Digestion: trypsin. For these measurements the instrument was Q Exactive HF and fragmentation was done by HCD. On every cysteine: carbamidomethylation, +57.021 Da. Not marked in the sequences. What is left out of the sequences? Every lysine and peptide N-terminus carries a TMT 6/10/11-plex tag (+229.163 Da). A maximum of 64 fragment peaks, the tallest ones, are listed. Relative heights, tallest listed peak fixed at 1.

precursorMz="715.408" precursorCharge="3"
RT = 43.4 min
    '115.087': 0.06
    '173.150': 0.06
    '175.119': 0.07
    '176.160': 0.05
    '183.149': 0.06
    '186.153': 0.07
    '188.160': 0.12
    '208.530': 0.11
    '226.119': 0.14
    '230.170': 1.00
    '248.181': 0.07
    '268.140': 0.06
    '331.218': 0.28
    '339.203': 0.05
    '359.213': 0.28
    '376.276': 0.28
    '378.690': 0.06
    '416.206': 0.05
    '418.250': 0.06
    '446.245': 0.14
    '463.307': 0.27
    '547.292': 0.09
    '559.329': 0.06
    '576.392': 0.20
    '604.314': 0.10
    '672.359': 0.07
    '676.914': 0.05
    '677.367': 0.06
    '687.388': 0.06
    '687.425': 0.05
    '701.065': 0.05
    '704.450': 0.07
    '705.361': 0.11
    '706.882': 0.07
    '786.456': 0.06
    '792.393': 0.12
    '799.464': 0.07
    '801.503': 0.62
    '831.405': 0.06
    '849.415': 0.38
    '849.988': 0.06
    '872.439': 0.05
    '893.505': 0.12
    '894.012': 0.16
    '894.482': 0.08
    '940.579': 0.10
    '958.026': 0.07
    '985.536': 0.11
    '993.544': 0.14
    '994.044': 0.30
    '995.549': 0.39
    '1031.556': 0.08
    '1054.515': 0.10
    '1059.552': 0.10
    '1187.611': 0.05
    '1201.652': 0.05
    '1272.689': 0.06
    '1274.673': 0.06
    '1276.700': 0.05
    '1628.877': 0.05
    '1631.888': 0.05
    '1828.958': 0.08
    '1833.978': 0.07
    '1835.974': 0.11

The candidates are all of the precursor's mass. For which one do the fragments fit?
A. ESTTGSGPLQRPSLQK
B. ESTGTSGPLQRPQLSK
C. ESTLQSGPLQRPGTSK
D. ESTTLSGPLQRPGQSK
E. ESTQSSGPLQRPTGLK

Answer B: ESTGTSGPLQRPQLSK. Count the b and y ions that match: 16 for A, 19 for B, 8 for C, 8 for D and 8 for E.

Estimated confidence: 99%
Fragment ions: 376.276 (y1), 463.307 (y2), 576.392 (y3), 704.450 (y4), 801.503 (y5), 676.914 (y10++), 799.464 (y13++), 849.988 (y14++), 893.505 (y15++), 359.213 (b1), 446.245 (b2), 547.292 (b3), 604.314 (b4), 705.361 (b5), 792.393 (b6), 849.415 (b7), 1059.552 (b9), 1187.611 (b10), 672.359 (b11++), 687.425 (y4-NH3), 940.579 (y6-NH3), 831.405 (b7-H2O), 331.218 (a1), 418.250 (a2), 677.367 (a5), 1031.556 (a9), 226.119 (int. PQ), 339.203 (int. PLQ), 230.170 (whole tag), 894.012 (y15++ isotope)